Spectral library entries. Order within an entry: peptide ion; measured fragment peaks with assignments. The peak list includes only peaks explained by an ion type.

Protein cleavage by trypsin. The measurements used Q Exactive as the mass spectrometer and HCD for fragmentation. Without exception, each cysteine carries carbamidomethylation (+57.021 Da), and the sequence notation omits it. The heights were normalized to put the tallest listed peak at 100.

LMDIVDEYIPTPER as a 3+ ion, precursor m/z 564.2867
136.076 (57) "imm. Y"
158.092 (4) "y1-17"
171.113 (11) "int. PT-28"
175.119 (27) "y1"
181.097 (3) "int. PT-18"
183.149 (7) "int. IP-28"
199.108 (9) "int. PT"
201.123 (12) "int. DI-28"
211.144 (3) "int. IP"
215.103 (3) "int. VD"
217.136 (7) "a2"
227.103 (4) "int. PE"
229.118 (6) "int. DI"
245.077 (8) "int. DE"
245.130 (6) "b2"
293.114 (5) "int. EY"
300.160 (14) "y5^2+"
328.186 (5) "int. DIV"
344.145 (6) "int. VDE"
360.159 (17) "b3"
384.187 (12) "y3-17"
401.214 (31) "y3"
408.140 (8) "int. DEY"
445.248 (4) "a4"
459.226 (3) "int. MDIV"
473.242 (4) "b4"
502.262 (6) "y4"
521.227 (5) "int. DEYI"
581.304 (14) "y5-18"
599.315 (100) "y5"
712.398 (5) "y6"
816.381 (3) "b7"
Certainty: very high

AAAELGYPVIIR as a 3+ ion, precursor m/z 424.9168
102.055 (4) "imm. E"
115.087 (25) "a2"
136.076 (100) "imm. Y"
143.081 (21) "b2"
143.118 (5) "int. LG-28"
158.092 (4) "y1-17"
169.133 (26) "int. PV-28"
171.113 (4) "int. LG"
173.092 (7) "int. AE-28"
175.119 (25) "y1"
197.128 (20) "int. PV"
199.180 (5) "int. II-28"
201.087 (13) "int. AE"
214.118 (5) "b3"
215.139 (6) "int. EL-28"
225.123 (3) "int. EL-18"
227.175 (3) "int. II"
243.134 (3) "int. EL"
271.176 (6) "y2-17"
272.124 (5) "int. AAE"
288.203 (8) "y2"
299.207 (26) "y5^2+"
310.212 (6) "int. PVI"
314.170 (3) "int. AEL"
384.260 (3) "y3-17"
401.286 (39) "y3"
500.355 (24) "y4"
513.266 (4) "b6"
597.407 (47) "y5"
817.492 (8) "y7"
Certainty: very high

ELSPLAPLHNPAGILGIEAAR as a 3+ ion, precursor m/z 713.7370
157.097 (19) "int. SP-28"
157.133 (9) "int. LA-28"
158.092 (15) "y1-17"
169.097 (17) "int. AP"
171.112 (13) "int. GI"
173.128 (14) "int. LS-28"
175.119 (49) "y1"
183.113 (15) "int. LS-18"
183.149 (49) "int. PL-28"
185.092 (18) "int. SP"
185.128 (12) "int. LA"
201.087 (10) "int. EA"
201.123 (22) "int. LS"
211.144 (33) "int. PL"
212.103 (10) "int. NP"
215.139 (100) "a2"
225.123 (17) "b2-18"
226.118 (15) "int. PAG"
242.150 (9) "int. AGI"
243.133 (33) "b2"
252.109 (27) "int. HN"
280.165 (15) "y5^2+"
282.180 (24) "int. PLA"
298.175 (14) "int. LSP"
312.155 (21) "b3-18"
317.193 (18) "y3"
330.166 (9) "b3"
409.208 (14) "b4-18"
446.235 (20) "y4"
462.247 (16) "int. PLHN"
616.341 (75) "y6"
629.377 (9) "int. PLAPLH"
729.424 (45) "y7"
899.529 (30) "y9"
1067.619 (58) "y11"
1181.662 (18) "y12"
1318.723 (9) "y13"
Certainty: very high